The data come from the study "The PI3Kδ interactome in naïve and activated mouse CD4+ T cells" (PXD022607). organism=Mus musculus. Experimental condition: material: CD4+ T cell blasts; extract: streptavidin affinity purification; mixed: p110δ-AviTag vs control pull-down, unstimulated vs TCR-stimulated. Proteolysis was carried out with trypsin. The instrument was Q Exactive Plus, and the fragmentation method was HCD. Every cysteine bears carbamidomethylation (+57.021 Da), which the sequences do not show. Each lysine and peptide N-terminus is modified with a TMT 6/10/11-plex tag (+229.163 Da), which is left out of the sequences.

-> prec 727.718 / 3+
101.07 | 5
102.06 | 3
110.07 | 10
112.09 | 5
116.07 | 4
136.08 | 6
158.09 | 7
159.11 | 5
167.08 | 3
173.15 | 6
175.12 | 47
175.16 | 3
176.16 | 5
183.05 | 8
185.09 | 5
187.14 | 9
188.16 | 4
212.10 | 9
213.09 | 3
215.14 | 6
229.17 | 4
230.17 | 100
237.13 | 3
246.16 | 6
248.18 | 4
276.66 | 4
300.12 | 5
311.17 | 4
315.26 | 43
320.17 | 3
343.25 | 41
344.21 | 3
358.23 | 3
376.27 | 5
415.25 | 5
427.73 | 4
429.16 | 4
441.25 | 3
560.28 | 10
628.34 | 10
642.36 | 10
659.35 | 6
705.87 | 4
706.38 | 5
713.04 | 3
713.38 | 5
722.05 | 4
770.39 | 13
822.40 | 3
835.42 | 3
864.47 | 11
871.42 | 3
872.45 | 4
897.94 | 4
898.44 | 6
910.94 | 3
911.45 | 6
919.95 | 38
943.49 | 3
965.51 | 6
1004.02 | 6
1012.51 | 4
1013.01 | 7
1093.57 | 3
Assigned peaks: y1 +R 175.12 | y5 628.34 | y7^2 +PR 441.25 | y12^2 705.87 | y13^2 +E 770.39 | y15^2 +SD 871.42 | y16^2 +P 919.95 | b1 +I 343.25 | b4 +PSD 642.36 | b6 +ET 872.45 | b7 +A 943.49 | b16^2 1004.02 | y1-17 158.09 | y7-17 864.47 | y8-17 965.51 | y9-17 1093.57 | y16-18^2 910.94 | y16-17^2 911.45 | a1 315.26 | p-17^3 722.05 | internal-PS-18 167.08 | internal-PS 185.09 | internal-PN 212.10 | internal-PSD 300.12 | internal-PSDE 429.16 | imm. Q 101.07 | imm. E 102.06 | imm. R-17 112.09 | tag ion 230.17 | y12^2 13C 706.38
Likeliest peptide: IPSDETAQQTPRPNLER
Posterior probability: 0.99
Close rivals: nothing close
Chemical formula: C89[13C]4H154N27[15N]O32 | Calculated monoisotopic mass: 2180.1388 Da | Explained intensity: 71% | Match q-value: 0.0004 | Taxon: Mus musculus | Measured neutral mass: 2180.132 Da | Order not shown by the fragments: S3-D4, Q8-T10, P11-R12, P13-E16